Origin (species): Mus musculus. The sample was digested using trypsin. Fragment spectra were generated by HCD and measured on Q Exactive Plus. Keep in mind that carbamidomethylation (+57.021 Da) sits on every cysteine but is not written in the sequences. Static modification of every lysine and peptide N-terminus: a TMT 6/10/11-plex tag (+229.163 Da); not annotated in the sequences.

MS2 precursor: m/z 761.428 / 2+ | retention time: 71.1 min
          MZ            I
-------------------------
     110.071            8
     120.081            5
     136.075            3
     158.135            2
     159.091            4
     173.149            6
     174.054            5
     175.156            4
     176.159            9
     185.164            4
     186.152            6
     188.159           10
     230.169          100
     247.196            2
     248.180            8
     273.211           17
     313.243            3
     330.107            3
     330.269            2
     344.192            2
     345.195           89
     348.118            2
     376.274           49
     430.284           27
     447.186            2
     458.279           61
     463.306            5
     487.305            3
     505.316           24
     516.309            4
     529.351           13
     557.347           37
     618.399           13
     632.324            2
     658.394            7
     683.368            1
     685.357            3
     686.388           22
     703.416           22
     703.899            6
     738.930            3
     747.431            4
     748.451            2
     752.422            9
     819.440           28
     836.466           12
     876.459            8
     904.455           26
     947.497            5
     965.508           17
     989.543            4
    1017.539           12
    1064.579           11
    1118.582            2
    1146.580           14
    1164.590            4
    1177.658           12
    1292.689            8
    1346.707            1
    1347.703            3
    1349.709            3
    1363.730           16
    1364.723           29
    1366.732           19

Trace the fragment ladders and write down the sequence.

With a charge of 2+, the precursor at m/z 761.428 amounts to 1520.841 Da as a neutral molecule.

y fragments, read from the C-terminus, starting with one water and one proton (19.018):
y1 376.274: +357.256 = K(+229.16)
y2 505.316: +129.042 = E
y3 618.399: +113.083 = L/I
y ion 836.466: +218.067 = a mass that would fit A + M(+15.99), or M + S
y ion 965.508: +129.042 = E
y ion 1064.579: +99.071 = V
y ion 1177.658: +113.079 = L/I
From: last y ion; to: whole peptide (MH+); difference: 344.19 = D with the terminal +229.16

b series, N-terminal residue first, counted from a proton (1.007):
b1 345.195: +344.188 = D with the terminal +229.16
b2 458.279: +113.084 = L/I
b3 557.347: +99.068 = V
b4 686.388: +129.041 = E
b ion 904.455: +218.067 = a mass that would fit A + M(+15.99), or M + S
b ion 1017.539: +113.084 = L/I
b ion 1146.580: +129.041 = E
Spacing between the final b ion and MH+ minus water: 357.26 = K(+229.16)

Partial sequence: DLVE(218.067 Da)LEK. L is written for L/I.

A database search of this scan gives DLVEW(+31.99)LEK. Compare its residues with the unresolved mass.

W(+31.99) accounts for the 218.067 gap (calc. 218.069).
The whole peptide comes to 1520.849 Da, against 1520.841 measured.

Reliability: highly likely
Fragment annotation: imm(W) (159.091), intact tag (230.169), int(EW(+31.99)-H2O) (330.107), b1 (345.195), int(EW(+31.99)) (348.118), y1 (376.274), a2 (430.284), int(VEW(+31.99)) (447.186), b2 (458.279), y2-H2O (487.305), y2 (505.316), a3 (529.351), b3 (557.347), y3 (618.399), a4 (658.394), b4 (686.388), precursor-H2O++ (752.422), y4-NH3 (819.440), y4 (836.466), a5 (876.459), b5 (904.455), y5-H2O (947.497), y5 (965.508), a6 (989.543), b6 (1017.539), y6 (1064.579), a7 (1118.582), b7 (1146.580), y7 (1177.658)